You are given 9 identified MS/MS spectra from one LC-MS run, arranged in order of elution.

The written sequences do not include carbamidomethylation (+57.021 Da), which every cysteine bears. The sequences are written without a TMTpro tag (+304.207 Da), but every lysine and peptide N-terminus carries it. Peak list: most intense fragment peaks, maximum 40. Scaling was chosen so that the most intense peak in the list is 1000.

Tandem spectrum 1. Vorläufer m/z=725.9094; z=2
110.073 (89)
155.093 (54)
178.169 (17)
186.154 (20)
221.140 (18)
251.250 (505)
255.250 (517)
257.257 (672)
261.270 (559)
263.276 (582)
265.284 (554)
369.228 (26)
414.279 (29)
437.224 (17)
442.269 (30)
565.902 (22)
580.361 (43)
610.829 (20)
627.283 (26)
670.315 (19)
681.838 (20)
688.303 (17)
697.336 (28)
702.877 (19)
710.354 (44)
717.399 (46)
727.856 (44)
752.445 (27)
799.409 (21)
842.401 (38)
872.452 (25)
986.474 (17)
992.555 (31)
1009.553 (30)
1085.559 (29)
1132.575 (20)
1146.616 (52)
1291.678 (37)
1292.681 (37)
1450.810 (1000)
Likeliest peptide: HQETAEK, 0.90
Monoisotopic mass: 1449.8073 Da
Matched intensity: 24%
Measured neutral mass: 1449.804 Da
Annotated peaks:
  580.36 y2 +EK
  752.45 y4 +TA
  1009.55 y6 +QE
  442.27 b1 +H
  414.28 a1
  717.40 p-NH3++
  1450.81 p
  110.07 H immonium

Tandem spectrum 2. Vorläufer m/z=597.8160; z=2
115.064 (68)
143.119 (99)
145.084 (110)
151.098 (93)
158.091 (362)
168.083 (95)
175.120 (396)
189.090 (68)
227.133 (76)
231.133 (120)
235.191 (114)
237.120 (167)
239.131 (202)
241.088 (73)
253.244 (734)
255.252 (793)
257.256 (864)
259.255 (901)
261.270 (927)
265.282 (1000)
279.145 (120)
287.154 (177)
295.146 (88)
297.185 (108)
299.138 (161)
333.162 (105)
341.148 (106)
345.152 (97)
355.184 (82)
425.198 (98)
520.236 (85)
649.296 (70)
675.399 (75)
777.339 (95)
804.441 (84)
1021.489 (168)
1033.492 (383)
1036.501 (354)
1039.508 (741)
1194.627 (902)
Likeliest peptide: IQEETDR, 0.90
Monoisotopic mass: 1193.6213 Da
Matched intensity: 18%
Measured neutral mass: 1193.617 Da
Annotated peaks:
  175.12 y1 +R
  520.24 y4 +ETD
  777.34 y6 +QE
  675.40 b3 +IQE
  804.44 b4 +E
  158.09 y1-NH3
  1194.63 p

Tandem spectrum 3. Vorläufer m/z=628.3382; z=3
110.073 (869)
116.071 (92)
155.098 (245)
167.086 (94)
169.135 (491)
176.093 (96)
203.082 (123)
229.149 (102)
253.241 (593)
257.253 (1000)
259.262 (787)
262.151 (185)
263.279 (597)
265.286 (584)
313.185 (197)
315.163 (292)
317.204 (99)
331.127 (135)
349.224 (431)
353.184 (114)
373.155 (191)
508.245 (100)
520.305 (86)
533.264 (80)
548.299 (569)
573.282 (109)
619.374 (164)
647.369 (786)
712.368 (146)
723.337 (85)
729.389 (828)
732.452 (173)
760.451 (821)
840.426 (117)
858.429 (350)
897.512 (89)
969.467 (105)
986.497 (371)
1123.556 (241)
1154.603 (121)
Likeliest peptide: GGEVLHQEPVGVDSR, 0.99
Monoisotopic mass: 1881.9869 Da
Matched intensity: 47%
Measured neutral mass: 1881.993 Da
Annotated peaks:
  262.15 y2 +SR
  533.26 y5 +GVD
  729.39 y7 +PV
  858.43 y8 +E
  986.50 y9 +Q
  1123.56 y10 +H
  548.30 b3 +GGE
  647.37 b4 +V
  760.45 b5 +L
  897.51 b6 +H
  1154.60 b8 +QE
  712.37 y7-NH3
  840.43 y8-H2O
  969.47 y9-NH3
  520.31 a3
  619.37 a4
  110.07 H immonium

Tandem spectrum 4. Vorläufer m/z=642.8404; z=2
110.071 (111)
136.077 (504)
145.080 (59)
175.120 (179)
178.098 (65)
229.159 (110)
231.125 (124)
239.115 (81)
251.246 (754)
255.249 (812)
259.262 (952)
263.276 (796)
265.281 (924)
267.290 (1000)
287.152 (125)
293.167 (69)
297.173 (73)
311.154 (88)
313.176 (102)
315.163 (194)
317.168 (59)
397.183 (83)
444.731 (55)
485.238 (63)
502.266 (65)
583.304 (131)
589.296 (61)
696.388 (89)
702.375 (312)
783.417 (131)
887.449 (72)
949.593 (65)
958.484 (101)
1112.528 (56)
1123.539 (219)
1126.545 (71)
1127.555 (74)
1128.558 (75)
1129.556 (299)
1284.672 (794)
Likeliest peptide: YDLSPETR, 0.99
Monoisotopic mass: 1283.6682 Da
Matched intensity: 23%
Measured neutral mass: 1283.666 Da
Annotated peaks:
  175.12 y1 +R
  502.27 y4 +PET
  589.30 y5 +S
  702.38 y6 +L
  583.30 b2 +YD
  696.39 b3 +L
  783.42 b4 +S
  485.24 y4-NH3
  1284.67 p
  136.08 Y immonium

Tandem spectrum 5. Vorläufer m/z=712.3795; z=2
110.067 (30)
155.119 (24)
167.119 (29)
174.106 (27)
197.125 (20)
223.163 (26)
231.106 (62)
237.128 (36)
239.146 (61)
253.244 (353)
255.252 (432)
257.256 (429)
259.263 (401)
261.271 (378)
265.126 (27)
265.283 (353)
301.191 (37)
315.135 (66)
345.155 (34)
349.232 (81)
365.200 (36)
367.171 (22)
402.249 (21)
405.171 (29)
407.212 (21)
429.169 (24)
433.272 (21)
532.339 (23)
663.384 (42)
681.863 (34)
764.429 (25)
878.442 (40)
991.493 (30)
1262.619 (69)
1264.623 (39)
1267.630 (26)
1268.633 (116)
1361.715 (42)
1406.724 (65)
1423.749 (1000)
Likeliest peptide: QVMTEELNR, 0.90
Monoisotopic mass: 1422.7462 Da
Matched intensity: 25%
Measured neutral mass: 1422.744 Da
Annotated peaks:
  402.25 y3 +LNR
  991.49 y8
  433.27 b1 +Q
  532.34 b2 +V
  663.38 b3 +M
  764.43 b4 +T
  1423.75 p

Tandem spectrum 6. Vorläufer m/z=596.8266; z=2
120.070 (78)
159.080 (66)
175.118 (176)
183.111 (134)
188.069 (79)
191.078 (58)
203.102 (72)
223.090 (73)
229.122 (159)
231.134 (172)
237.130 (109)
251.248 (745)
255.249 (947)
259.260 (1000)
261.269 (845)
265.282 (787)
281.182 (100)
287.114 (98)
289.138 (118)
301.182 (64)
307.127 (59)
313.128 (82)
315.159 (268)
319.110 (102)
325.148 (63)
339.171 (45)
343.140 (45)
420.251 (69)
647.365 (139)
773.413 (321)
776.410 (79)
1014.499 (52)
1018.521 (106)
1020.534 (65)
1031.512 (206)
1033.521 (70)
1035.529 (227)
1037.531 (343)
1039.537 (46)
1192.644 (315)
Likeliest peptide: DLNELER, 0.90
Monoisotopic mass: 1191.6420 Da
Matched intensity: 13%
Measured neutral mass: 1191.639 Da
Annotated peaks:
  175.12 y1 +R
  773.41 y6
  647.37 b3 +DLN
  776.41 b4 +E
  1018.52 b6 +LE
  1192.64 p

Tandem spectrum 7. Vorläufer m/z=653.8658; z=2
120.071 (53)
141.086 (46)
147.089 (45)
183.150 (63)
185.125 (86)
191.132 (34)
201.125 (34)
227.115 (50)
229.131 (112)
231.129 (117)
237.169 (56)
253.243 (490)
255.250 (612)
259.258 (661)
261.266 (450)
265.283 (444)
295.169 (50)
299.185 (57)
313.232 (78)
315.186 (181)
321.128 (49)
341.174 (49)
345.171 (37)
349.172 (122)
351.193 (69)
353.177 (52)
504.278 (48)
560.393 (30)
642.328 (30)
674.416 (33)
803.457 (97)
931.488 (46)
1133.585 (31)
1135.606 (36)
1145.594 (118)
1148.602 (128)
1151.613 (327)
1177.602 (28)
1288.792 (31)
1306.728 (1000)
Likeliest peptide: AALNEIESR, 0.90
Monoisotopic mass: 1305.7213 Da
Matched intensity: 20%
Measured neutral mass: 1305.717 Da
Annotated peaks:
  504.28 y4
  931.49 y8
  674.42 b4
  803.46 b5 +E
  1306.73 p

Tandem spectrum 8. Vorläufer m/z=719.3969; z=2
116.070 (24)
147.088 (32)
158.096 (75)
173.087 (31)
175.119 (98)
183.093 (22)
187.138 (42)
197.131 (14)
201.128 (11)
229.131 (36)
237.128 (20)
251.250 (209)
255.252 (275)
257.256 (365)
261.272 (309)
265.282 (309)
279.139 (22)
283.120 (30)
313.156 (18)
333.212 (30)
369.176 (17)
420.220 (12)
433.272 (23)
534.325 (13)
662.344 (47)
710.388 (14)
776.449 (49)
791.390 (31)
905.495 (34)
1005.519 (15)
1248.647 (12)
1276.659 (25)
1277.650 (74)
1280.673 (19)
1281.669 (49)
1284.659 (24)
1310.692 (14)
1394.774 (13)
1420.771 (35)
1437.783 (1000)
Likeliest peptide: QTIEELSSAR, 0.90
Monoisotopic mass: 1436.7796 Da
Matched intensity: 39%
Measured neutral mass: 1436.779 Da
Annotated peaks:
  175.12 y1 +R
  420.22 y4 +SSA
  662.34 y6 +EL
  791.39 y7 +E
  1005.52 y9 +TI
  433.27 b1 +Q
  534.33 b2 +T
  776.45 b4 +IE
  905.50 b5 +E
  229.13 y2-NH3
  710.39 p-H2O++
  1437.78 p

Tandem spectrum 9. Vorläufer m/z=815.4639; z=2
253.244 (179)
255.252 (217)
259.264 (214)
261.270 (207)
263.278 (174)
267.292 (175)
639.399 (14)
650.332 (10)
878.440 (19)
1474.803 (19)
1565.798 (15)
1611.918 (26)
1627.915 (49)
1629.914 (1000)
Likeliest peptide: TEDEVLTSK, 0.90
Monoisotopic mass: 1628.9118 Da
Matched intensity: 45%
Measured neutral mass: 1628.913 Da
Annotated peaks:
  639.40 y3 +TSK
  650.33 b3 +TED
  878.44 b5 +EV
  1629.91 p

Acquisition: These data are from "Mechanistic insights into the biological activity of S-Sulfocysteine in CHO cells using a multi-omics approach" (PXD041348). The sample was sourced from Cricetulus griseus. Sample details: run type: fraction series; strain: CHO-K1 GS; material: cells; extract: tryptic peptides, high pH reversed-phase fraction; fraction: fraction 1. Enzyme: trypsin. Recorded on timsTOF Pro.